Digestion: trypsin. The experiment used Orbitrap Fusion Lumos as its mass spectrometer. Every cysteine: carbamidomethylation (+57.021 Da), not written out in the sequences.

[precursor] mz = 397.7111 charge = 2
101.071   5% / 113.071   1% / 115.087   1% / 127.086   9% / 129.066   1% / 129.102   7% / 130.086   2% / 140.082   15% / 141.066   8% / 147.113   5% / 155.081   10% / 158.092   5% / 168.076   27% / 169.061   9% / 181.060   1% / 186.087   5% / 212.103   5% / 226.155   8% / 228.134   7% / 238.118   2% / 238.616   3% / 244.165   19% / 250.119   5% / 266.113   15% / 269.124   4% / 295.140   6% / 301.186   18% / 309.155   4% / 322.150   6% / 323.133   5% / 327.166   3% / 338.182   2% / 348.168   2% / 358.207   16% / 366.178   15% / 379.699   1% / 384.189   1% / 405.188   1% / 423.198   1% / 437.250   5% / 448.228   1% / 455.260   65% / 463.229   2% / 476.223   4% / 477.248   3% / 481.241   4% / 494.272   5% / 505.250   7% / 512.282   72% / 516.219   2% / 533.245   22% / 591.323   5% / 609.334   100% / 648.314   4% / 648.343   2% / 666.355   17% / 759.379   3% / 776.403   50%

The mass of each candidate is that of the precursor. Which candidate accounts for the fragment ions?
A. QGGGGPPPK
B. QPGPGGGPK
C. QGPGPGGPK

C; QGPGPGGPK. b and y ions matched to peaks: 6 for A, 7 for B and 11 for C.

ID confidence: firm, 99%
Annotation: 101.071 = a1; 127.086 = int. GP-28; 129.102 = y1-18; 130.086 = y1-17; 147.113 = y1; 155.081 = int. GP; 158.092 = a2; 168.076 = b2-18; 169.061 = b2-17; 186.087 = b2; 212.103 = int. GPG; 226.155 = y2-18; 228.134 = y5^2+; 244.165 = y2; 266.113 = b3-17; 269.124 = int. GPGG; 301.186 = y3; 309.155 = int. GPGP; 322.150 = b4-18; 323.133 = b4-17; 358.207 = y4; 366.178 = int. PGPGG; 455.260 = y5; 463.229 = int. PGPGGP; 476.223 = b6-18; 512.282 = y6; 533.245 = b7-18; 609.334 = y7; 648.314 = b8; 666.355 = y8